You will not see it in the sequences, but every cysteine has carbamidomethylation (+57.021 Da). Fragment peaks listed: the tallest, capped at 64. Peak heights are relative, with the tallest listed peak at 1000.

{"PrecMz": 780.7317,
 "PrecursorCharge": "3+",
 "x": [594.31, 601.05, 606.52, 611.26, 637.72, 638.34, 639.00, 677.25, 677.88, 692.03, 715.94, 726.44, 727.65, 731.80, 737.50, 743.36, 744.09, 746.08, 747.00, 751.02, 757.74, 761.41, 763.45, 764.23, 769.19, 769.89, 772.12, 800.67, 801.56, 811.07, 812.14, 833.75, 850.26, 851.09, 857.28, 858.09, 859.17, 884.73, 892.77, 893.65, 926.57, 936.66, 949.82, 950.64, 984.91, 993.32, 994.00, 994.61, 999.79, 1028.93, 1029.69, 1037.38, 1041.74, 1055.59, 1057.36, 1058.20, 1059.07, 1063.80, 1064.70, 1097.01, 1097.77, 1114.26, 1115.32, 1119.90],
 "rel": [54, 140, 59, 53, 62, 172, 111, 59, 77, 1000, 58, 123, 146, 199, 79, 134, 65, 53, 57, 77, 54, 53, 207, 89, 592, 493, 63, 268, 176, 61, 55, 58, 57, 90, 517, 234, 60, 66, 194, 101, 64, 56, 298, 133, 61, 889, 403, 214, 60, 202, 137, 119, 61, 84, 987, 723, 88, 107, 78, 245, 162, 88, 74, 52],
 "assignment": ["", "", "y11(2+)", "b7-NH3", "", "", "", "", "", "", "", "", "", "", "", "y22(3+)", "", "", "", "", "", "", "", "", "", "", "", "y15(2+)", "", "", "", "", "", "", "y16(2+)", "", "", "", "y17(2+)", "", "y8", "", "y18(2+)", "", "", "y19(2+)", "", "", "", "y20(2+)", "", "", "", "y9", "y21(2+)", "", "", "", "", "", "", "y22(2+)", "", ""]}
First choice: LNGASNALFVAAGVEDLDTHGLR
Posterior probability: 99%
Calculated monoisotopic mass: 2339.1870 Da; Precursor error: -5.8 ppm; Backbone bonds with an ion: 11 of 22; Protein match: TRAM domain-containing protein (CHLRE_12g501100v5, A0A2K3D379); Species: Chlamydomonas reinhardtii; Neutral mass: 2339.173 Da; Residues the ladder does not order: F9-A12, G13-V14, D16-R23

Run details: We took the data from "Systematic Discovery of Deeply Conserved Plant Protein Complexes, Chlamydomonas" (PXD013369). Origin (species): Chlamydomonas reinhardtii. The sample: run type: fraction series; strain: UTEX 2337 (cell wall-less); material: whole cells; extract: nuclear extract (CelLytic PN kit); method: size exclusion fractionation (BioSep-SEC-s4000), Orbitrap Fusion; fraction: 34. For digestion, trypsin was used. The fragment scans are low resolution (about ±0.5 m/z).